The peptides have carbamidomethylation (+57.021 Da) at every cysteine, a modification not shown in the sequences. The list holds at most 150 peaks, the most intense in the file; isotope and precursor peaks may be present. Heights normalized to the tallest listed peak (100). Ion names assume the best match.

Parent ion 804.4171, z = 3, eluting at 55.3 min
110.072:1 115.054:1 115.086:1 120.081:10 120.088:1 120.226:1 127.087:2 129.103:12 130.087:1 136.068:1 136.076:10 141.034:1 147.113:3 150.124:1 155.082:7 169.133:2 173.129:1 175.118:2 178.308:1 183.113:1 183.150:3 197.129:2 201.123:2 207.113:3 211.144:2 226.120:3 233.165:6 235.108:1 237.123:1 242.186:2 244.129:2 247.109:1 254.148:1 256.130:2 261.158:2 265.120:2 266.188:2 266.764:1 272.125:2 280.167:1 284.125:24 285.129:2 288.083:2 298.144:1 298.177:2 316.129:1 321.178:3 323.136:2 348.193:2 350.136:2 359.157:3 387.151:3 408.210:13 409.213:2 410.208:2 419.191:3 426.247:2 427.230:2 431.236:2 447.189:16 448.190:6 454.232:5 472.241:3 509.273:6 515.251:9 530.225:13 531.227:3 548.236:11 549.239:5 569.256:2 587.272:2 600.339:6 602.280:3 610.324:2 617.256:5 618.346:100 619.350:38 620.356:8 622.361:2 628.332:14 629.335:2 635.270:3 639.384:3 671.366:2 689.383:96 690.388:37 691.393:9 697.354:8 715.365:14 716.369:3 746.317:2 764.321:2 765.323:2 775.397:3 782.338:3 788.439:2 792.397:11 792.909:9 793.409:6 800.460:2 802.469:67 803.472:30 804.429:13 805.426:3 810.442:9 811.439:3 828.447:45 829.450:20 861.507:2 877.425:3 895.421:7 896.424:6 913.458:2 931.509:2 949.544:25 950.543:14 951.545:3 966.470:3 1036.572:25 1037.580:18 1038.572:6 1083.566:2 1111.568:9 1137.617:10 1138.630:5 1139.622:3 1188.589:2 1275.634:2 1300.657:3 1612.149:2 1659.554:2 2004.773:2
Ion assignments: 147.113 y_1 +K | 321.178 y_3 +SS | 408.210 y_4 +S | 618.346 y_6 +PI | 689.383 y_7 +A | 802.469 y_8 +L | 949.544 y_9 +F | 1036.572 y_10 +S | 1137.617 y_11 +T | 792.397 y_15++ | 242.186 b_2 +LK | 472.241 b_4 +DD | 628.332 b_6 +GV | 715.365 b_7 +S | 828.447 b_8 +I | 1111.568 b_11 +PGE | 129.103 y_1-H2O | 130.087 y_1-NH3 | 600.339 y_6-H2O | 671.366 y_7-H2O | 454.232 b_4-H2O | 256.130 b_5-H2O++ | 610.324 b_6-H2O | 697.354 b_7-H2O | 810.442 b_8-H2O | 1083.566 a_11 | 127.087 int PG-CO | 155.082 int PG | 173.129 int SI-CO | 183.113 int SI-H2O | 183.150 int IP-CO | 201.123 int SI | 207.113 int SF-CO | 211.144 int IP | 233.165 int FL-CO | 235.108 int SF | 237.123 int YT-CO | 244.129 int KD | 247.109 int YT-H2O | 261.158 int FL | 265.120 int YT | 272.125 int DGV | 280.167 int SIP-H2O | 284.125 int PGE | 288.083 int DDG | 298.177 int SIP | 348.193 int SFL | 350.136 int GEY | 359.157 int KDD | 387.151 int DDGV | 447.189 int PGEY | 548.236 int PGEYT | 635.270 int PGEYTS | 120.081 imm(F) | 136.076 imm(Y) | 285.129 int PGE iso1 | 409.213 y_4 iso1 | 448.190 int PGEY iso1 | 549.239 int PGEYT iso1 | 619.350 y_6 iso1 | 620.356 y_6 iso2 | 629.335 b_6 iso1 | 690.388 y_7 iso1 | 691.393 y_7 iso2 | 716.369 b_7 iso1 | 803.472 y_8 iso1 | 811.439 b_8-H2O iso1 | 829.450 b_8 iso1 | 950.543 y_9 iso1 | 951.545 y_9 iso2 | 1037.580 y_10 iso1 | 1138.630 y_11 iso1
Rank 1: LKDDGVSIPGEYTSFLAPISSSK
Probability correct: 99%
Next best: none in contention
Modified residues: none
Chemical formula: C108H171N25O37
Calculated mass: 2410.2268 Da
Intensity explained: 82%
Neutral mass: 2410.229 Da
Order not shown by the fragments: L1-K2, G5-V6, P9-E11, P18-I19

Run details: The sample was sourced from Homo sapiens. The spectra were recorded with HCD fragmentation.